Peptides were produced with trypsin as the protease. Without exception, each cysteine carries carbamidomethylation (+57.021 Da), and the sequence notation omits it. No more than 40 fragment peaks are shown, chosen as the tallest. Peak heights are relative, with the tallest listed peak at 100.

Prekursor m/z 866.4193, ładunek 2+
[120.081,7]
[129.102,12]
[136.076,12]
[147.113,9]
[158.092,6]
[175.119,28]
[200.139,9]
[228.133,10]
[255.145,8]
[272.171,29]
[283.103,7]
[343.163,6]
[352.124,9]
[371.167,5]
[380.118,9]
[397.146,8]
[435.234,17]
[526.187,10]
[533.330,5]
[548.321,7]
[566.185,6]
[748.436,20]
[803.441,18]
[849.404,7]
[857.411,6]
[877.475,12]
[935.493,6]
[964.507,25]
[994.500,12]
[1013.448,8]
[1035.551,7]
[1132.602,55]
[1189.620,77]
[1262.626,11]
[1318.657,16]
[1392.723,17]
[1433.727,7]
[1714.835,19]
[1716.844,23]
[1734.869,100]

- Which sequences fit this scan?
  QGNNEGPASESLLYPR 99%

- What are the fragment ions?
  136.076 is immonium Y | 158.092 is a_2 | 175.119 is y_1 | 255.145 is y_2-17 | 272.171 is y_2 | 283.103 is b_3-17 | 397.146 is b_4-17 | 435.234 is y_3 | 526.187 is b_5-17 | 548.321 is y_4 | 748.436 is y_6 | 857.411 is prec-18^2 | 877.475 is y_7 | 964.507 is y_8 | 1035.551 is y_9 | 1132.602 is y_10 | 1189.620 is y_11 | 1318.657 is y_12